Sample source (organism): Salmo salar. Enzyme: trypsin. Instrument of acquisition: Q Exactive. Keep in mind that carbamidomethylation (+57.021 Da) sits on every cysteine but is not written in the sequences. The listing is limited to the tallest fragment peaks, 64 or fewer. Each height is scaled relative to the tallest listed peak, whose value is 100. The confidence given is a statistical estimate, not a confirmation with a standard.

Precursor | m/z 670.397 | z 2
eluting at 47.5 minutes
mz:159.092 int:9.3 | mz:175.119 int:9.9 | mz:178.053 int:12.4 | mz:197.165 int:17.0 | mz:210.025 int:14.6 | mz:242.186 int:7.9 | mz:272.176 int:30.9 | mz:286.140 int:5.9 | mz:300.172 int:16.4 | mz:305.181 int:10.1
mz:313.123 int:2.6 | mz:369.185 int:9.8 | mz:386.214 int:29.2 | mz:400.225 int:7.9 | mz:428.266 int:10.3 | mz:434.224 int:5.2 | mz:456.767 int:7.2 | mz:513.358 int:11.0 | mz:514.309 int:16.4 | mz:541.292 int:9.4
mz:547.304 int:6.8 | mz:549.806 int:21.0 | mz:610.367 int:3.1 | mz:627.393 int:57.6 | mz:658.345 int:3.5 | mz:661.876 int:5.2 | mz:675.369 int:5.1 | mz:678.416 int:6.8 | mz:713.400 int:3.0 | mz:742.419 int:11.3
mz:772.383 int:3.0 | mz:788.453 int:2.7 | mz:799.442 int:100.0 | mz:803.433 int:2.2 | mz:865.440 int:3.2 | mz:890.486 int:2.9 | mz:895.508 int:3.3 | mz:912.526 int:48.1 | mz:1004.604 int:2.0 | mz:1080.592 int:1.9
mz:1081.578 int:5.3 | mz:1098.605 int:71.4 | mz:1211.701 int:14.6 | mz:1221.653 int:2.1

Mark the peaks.
175.12 = y1, 386.21 = y3, 514.31 = y4, 627.39 = y5, 742.42 = y6, 799.44 = y7, 400.23 = y7++, 912.53 = y8, 456.77 = y8++, 1098.61 = y9, 549.81 = y9++, 242.19 = b2, 428.27 = b3, 713.40 = b6, 369.19 = y3-NH3, 610.37 = y5-NH3, 1080.59 = y9-H2O, 1081.58 = y9-NH3, 541.29 = y9-NH3++, 661.88 = precursor-NH3++, 272.18 = int(IW-CO), 286.14 = int(IGD), 300.17 = int(IW), 159.09 = W immonium

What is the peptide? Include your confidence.
KIWIGDLKPNR [almost certain]

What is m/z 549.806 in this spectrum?
Peak m/z 549.806 -> y9++: the last 9 residues (WIGDLKPNR), charge 2+.